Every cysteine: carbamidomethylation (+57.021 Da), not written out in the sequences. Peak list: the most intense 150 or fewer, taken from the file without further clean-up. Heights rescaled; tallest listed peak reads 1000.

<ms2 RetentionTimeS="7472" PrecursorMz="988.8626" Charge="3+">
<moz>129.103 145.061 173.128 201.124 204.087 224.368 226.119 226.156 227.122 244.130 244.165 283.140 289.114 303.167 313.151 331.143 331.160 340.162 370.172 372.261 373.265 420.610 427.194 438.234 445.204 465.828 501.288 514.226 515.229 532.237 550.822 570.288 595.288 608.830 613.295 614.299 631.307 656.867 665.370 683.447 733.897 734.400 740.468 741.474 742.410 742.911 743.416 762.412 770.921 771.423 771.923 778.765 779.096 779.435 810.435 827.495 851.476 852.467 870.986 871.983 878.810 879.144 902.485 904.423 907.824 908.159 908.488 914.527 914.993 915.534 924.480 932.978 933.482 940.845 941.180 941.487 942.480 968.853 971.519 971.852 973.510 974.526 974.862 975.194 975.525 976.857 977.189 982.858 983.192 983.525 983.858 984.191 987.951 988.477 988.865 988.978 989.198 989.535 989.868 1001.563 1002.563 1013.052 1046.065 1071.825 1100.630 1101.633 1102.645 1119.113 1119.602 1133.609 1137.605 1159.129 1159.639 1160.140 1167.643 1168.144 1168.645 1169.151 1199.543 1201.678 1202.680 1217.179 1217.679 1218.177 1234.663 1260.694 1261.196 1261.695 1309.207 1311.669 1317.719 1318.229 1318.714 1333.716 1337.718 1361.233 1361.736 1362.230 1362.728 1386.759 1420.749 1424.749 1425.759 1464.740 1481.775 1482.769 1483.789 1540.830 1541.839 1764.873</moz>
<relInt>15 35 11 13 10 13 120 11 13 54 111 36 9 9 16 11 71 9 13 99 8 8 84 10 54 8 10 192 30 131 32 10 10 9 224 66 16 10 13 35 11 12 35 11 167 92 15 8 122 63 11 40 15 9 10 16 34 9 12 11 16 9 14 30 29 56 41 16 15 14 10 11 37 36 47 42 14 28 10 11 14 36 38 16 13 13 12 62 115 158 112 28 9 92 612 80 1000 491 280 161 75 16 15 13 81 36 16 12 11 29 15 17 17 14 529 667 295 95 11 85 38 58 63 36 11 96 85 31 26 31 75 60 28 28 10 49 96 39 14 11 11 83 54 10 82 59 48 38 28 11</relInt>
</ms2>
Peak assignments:
989.198: parent^3+ iso1
1168.144: y24^2+ iso1
988.865: parent^3+
1167.643: y24^2+
989.535: parent^3+ iso2
1168.645: y24^2+ iso2
989.868: parent^3+ iso3
613.295: b6-H2O
514.226: b5-H2O
742.410: y15^2+
1001.563: y10
983.525: parent-H2O^3+ iso2
532.237: b5
770.921: y16^2+
226.119: b2-H2O
983.192: parent-H2O^3+ iso1
983.858: parent-H2O^3+ iso3
244.165: y2
372.261: y3
1260.694: y26^2+
1169.151: y24^2+ iso3
742.911: y15^2+ iso1
1261.196: y26^2+ iso1
1201.678: y12
427.194: b4-H2O
1424.749: b14
1481.775: b15
1100.630: y11
1002.563: y10 iso1
1317.719: y27^2+
331.160: b3
614.299: b6-H2O iso1
1217.679: y25^2+ iso1
771.423: y16^2+ iso1
982.858: parent-H2O^3+
1318.229: y27^2+ iso1
1482.769: b15 iso1
1217.179: y25^2+
908.159: y28^3+ iso1
244.130: b2
445.204: b4
1425.759: b14 iso1
941.180: y29^3+ iso1
941.487: b9
908.488: y28^3+ iso2
1540.830: y16
1202.680: y12 iso1
1101.633: y11 iso1
1218.177: y25^2+ iso2
940.845: y29^3+
283.140: int. PGQ
740.468: y7
145.061: b1
683.447: y6
550.822: y11^2+
1311.669: b13
1261.695: y26^2+ iso2
515.229: b5-H2O iso1
907.824: y28^3+
1541.839: y16 iso1
1309.207: y27-NH3^2+
1159.639: y24-NH3^2+ iso1
1159.129: y24-NH3^2+
914.527: y9
631.307: b6
313.151: b3-H2O
827.495: y8
1102.645: y11 iso2
878.810: y27^3+
129.103: y1-H2O
1137.605: b11
743.416: y15^2+ iso2
915.534: y9 iso1
973.510: b20-H2O^2+
1160.140: y24-NH3^2+ iso2
227.122: b2-H2O iso1
201.124: int. SL
665.370: y13^2+
870.986: y18^2+
1119.113: y23^2+
734.400: y15-NH3^2+ iso1
771.923: y16^2+ iso2
226.156: y2-H2O
932.978: b19^2+
1386.759: y14
173.128: int. SL-CO
741.474: y7 iso1
733.897: y15-NH3^2+
1464.740: b15-NH3
570.288: int. PGQTVS
656.867: y13-NH3^2+
501.288: y10^2+
303.167: a3
879.144: y27^3+ iso1
340.162: int. GPGQ
289.114: int. SNS
373.265: y3 iso1
762.412: y16-NH3^2+
Call: [Carbamyl]-TVSNSVPGRPVSSLGPGQTVSSSGPTIKPK
Posterior probability: 99%
Molecular formula: C126H214N38O44 | Matched intensity: 88% | Cleavages seen: 24 of 29 | Species: Homo sapiens | Observed mass: 2963.566 Da

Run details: The sample derives from Homo sapiens. Recorded for this sample: material: cells; strain: 143B.TK- and its rho0 derivative (mixed); method: SILAC labelling, Q Exactive; silac mix: rho0 cells versus parental 143B.TK- cells. Digestion was done with trypsin. Fragmentation method: HCD.